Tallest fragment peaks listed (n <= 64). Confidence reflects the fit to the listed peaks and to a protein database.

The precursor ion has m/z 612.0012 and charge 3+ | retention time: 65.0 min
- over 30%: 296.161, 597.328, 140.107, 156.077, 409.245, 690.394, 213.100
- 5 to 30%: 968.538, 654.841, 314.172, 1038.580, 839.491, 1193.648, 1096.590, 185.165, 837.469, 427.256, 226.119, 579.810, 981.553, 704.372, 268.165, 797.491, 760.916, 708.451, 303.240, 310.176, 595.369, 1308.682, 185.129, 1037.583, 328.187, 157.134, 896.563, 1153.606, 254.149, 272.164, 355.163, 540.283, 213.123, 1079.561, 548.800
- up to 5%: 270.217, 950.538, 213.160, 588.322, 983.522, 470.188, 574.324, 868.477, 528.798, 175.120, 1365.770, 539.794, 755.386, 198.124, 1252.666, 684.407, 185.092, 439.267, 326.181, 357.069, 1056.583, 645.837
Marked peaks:
156.08,y1 +H
213.10,y2 +G
326.18,y3 +L
439.27,y4 +L
595.37,y5 +R
708.45,y6 +L
839.49,y7 +M
968.54,y8 +E
1096.59,y9 +Q
548.80,y9(2+)
1193.65,y10 +P
597.33,y10(2+)
1308.68,y11 +D
654.84,y11(2+)
704.37,y12(2+) +V
760.92,y13(2+) +L
314.17,b2 +EK(prop)
427.26,b3 +L
950.54,y8-18
1079.56,y9-17
539.79,y9-18(2+)
540.28,y9-17(2+)
588.32,y10-18(2+)
645.84,y11-18(2+)
296.16,b2-18
409.25,b3-18
185.17,int LV-28
198.12,int PQ-28
213.16,int LV
226.12,int PQ
328.19,int LVD
355.16,int PQE
470.19,int DPQE
755.39,int PQEMLR
Proposed sequence: EK(prop)LVDPQEMLRLLGH [0.90]
Modified residues: propionylation on K2; Elemental formula: C81H136N22O24S; Intensity explained: 66%; Bond coverage: 13 of 14; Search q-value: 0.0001; Organism: Homo sapiens; Observed mass: 1832.982 Da; Order not fixed by the main ion series: E1-K2

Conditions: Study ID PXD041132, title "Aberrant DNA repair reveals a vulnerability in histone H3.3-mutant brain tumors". Biological source: Homo sapiens. The sample: strain: U2OS; material: cells (histone gel bands from total extract). Enzyme: trypsin. Spectra were recorded on Q Exactive HF using HCD fragmentation.